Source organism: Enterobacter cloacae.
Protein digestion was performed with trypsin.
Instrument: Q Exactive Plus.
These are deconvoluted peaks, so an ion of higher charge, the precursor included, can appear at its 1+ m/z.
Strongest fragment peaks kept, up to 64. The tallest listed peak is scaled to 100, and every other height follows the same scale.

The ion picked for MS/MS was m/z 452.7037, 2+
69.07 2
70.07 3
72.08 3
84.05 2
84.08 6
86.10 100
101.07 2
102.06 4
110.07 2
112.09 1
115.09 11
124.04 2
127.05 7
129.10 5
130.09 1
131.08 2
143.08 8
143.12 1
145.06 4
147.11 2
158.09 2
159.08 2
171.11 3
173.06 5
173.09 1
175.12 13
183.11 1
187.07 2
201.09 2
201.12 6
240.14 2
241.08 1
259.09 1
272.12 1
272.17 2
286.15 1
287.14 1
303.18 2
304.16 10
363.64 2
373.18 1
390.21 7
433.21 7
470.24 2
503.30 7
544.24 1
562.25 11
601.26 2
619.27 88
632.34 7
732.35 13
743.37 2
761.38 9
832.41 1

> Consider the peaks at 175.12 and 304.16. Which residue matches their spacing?
The peaks are 129.04 apart, matching glutamate (E) with residue mass 129.04.

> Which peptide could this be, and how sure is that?
GDIGEEER
Confidence in the match: 0.99

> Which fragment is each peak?
immonium E-H2O 84.05, immonium L/I 86.10, immonium E 102.06, immonium R-NH3 112.09, int IG-CO 143.12, a2 145.06, y1-NH3 158.09, int GE-CO 159.08, int IG 171.11, b2 173.06, y1 175.12, int GE 187.07, int EE-H2O 241.08, int EE 259.09, y2-NH3 287.14, y2 304.16, y3 433.21, y4-H2O 544.24, y4 562.25, y5-H2O 601.26, y5 619.27, y6 732.35

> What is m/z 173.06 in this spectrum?
m/z 173.06, ion b2, the first 2 residues (GD), charge 1+.

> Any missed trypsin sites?
Missed sites: 0.